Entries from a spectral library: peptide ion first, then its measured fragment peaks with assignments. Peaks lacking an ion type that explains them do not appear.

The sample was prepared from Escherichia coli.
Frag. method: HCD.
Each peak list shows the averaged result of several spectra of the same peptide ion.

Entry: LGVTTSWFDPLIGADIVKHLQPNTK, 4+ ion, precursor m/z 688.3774
201.123 136 int(VT)
211.144 218 int(PL)
213.087 82 int(DP)
213.160 69 int(IV)
244.092 83 int(GAD)
246.124 105 int(SW-CO)
248.161 67 y2
258.145 80 int(GVT)
263.103 109 int(FD)
270.181 342 b3
274.119 173 int(SW)
326.172 126 int(DPL)
371.230 77 b4
459.257 655 y4
570.287 98 y5-NH3
582.009 186 y16^3+
587.319 109 y5
589.357 84 y10^2+
646.868 101 y11^2+
682.390 120 y12^2+
700.399 147 y6
710.899 999 y13^2+
727.382 114 b7-H2O
745.390 79 b7
767.442 689 y14^2+
823.983 161 y15^2+
837.460 313 y7
872.510 714 y16^2+
930.023 234 y17^2+
965.553 211 y8
989.476 84 b9-H2O
1003.561 233 y18^2+
1064.622 144 y9
1420.791 153 y13
Probability correct: 99%

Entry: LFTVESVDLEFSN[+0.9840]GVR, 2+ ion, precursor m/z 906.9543
175.119 623 y1
233.165 614 a2
261.160 641 b2
330.170 180 int(TVE)
331.209 999 y3
344.197 596 b3-H2O
362.208 484 b3
443.267 227 b4-H2O
446.237 246 y4
533.270 268 y5
680.338 491 y6
809.378 422 y7
922.464 520 y8
1037.490 869 y9
1136.560 424 y10
1223.593 875 y11
1334.632 203 y12-H2O
1352.635 773 y12
1451.708 301 y13
1552.756 349 y14
Probability correct: 99%